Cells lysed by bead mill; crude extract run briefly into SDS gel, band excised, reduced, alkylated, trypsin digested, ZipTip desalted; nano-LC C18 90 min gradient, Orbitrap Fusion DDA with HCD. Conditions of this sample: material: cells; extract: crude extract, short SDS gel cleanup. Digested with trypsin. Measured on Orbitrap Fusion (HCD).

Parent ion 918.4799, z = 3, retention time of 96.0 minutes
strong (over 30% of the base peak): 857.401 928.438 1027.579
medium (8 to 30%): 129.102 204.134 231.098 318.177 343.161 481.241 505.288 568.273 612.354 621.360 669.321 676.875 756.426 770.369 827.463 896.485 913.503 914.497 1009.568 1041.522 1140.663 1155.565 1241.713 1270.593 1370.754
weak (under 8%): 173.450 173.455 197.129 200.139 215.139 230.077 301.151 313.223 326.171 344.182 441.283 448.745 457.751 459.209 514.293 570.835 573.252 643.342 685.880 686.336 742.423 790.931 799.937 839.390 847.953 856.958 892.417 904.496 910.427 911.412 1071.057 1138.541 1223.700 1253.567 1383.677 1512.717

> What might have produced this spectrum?
KALQSDIASLLTELDNIASTTSYNGK - confident, 99%

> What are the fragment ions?
y1-18 129.102 | internal LT-18 197.129 | b2 200.139 | y2 204.134 | internal LT 215.139 | internal DN 230.077 | internal TE 231.098 | y3-17 301.151 | b3 313.223 | y3 318.177 | internal LTE-18 326.171 | internal LDN 343.161 | internal LTE 344.182 | b4 441.283 | b9-18^2 448.745 | b9^2 457.751 | internal TELD 459.209 | y4 481.241 | b10-18^2 505.288 | b10^2 514.293 | y5 568.273 | b11^2 570.835 | b12-18^2 612.354 | b12^2 621.360 | b6 643.342 | y6 669.321 | b13-18^2 676.875 | b13^2 685.880 | b14^2 742.423 | b7 756.426 | y7 770.369 | b15-18^2 790.931 | b15^2 799.937 | b8 827.463 | y8-18 839.390 | b16-18^2 847.953 | b16^2 856.958 | y8 857.401 | b9-18 896.485 | b17-18^2 904.496 | y9-18 910.427 | y9-17 911.412 | b17^2 913.503 | b9 914.497 | y9 928.438 | b10-18 1009.568 | b10 1027.579 | y10 1041.522 | y11-17 1138.541 | b11 1140.663 | y11 1155.565 | b12-18 1223.700 | b12 1241.713 | y12-17 1253.567 | y12 1270.593 | b13 1370.754 | y13 1383.677 | y14 1512.717

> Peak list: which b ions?
b2, b3, b4, b6, b7, b8, b9, b10, b11, b12, b13, b14, b15, b16 and b17.

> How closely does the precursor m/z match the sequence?
The error is +1.7 ppm, given a calculated m/z of 918.4783.